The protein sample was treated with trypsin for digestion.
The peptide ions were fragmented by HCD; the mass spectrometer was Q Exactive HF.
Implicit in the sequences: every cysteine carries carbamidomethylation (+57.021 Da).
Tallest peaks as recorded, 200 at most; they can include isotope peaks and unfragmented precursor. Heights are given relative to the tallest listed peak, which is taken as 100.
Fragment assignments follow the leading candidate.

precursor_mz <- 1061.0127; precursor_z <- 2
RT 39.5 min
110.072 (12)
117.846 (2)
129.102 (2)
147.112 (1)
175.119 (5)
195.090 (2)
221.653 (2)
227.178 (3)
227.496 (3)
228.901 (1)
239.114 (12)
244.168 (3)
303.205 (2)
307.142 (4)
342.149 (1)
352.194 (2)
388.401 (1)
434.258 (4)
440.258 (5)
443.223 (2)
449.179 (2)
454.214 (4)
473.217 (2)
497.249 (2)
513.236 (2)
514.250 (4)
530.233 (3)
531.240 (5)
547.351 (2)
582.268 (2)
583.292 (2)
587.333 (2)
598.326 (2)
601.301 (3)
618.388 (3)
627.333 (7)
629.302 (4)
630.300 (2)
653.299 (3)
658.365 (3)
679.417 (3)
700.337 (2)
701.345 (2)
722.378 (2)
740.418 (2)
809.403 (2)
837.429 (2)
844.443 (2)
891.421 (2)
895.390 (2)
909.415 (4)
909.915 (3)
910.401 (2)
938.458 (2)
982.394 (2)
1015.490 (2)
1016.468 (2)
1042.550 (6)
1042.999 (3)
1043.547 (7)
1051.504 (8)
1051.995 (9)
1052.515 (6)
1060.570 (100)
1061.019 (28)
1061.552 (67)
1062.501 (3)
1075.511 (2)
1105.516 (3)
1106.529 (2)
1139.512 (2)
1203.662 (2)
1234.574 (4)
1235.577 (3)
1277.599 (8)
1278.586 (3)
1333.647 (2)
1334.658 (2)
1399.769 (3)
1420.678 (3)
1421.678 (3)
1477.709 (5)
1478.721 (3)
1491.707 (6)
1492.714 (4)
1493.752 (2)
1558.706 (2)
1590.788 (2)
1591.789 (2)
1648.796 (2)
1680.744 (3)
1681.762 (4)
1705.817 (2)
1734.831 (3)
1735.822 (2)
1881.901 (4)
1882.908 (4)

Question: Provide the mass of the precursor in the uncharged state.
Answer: The expression (m/z − 1.00728) × 2 evaluates to 2120.011 Da.

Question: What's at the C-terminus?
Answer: Residue: lysine (K).

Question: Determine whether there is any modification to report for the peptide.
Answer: No, nothing to report.

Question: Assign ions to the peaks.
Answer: 147.112 is y_1 +K, 307.142 is y_2 +C, 454.214 is y_3 +F, 582.268 is y_4 +Q, 653.299 is y_5 +A, 837.429 is y_7 +AL, 1277.599 is y_11, 1477.709 is y_13 +SI, 1590.788 is y_14 +I, 1705.817 is y_15 +D, 531.240 is b_5, 844.443 is b_8 +ISI, 129.102 is y_1-H2O, 513.236 is b_5-H2O, 1061.019 is prec^2+, 110.072 is imm H, 1478.721 is y_13 isotope, 1591.789 is y_14 isotope

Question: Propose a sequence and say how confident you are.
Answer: ISNTDISISDHTALAQFCK (0.99)
Another precursor seems to contribute: HTFSGVASVESSSGEAFHVGK (2+), giving 239.114 is b_2, 440.258 is y_4, 530.233 is b_5, 629.302 is b_6, 658.365 is y_6, 700.337 is b_7, 1234.574 is y_12, 1491.707 is y_15, 1680.744 is b_17, 1734.831 is y_18, 1881.901 is y_19